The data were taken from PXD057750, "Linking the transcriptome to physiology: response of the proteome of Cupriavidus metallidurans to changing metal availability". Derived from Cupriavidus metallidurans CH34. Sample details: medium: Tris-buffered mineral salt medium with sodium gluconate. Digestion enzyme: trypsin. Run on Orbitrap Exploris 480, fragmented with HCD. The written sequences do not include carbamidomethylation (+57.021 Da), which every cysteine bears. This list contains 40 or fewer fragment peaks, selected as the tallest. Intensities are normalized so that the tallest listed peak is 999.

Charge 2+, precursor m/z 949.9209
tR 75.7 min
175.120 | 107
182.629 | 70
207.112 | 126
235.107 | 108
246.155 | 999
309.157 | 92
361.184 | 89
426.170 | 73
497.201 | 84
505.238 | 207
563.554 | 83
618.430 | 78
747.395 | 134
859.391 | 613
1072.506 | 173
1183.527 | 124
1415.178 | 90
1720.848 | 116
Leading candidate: AYFDAMQNVPAADGSN[Deamidated]AR
Reliability: 0.90
Could also be: none
Modified residues: deamidation on N16 | Share of listed intensity explained: 78% | Bond coverage: 8 of 17 | Source protein: 2-oxoglutarate dehydrogenase E1 component (sucA, Q1LLP7) | Species: Cupriavidus metallidurans | Measured neutral mass: 1897.827 Da | Residues the ladder does not order: A1-Y2, F3-D4, A5-Q7, N8-V9, P10-D13, G14-S15
What each peak is:
175.120: y1
246.155: y2
361.184: y3
505.238: y5
859.391: y9
1072.506: y11
235.107: b2
497.201: b4
1183.527: y12-NH3
207.112: a2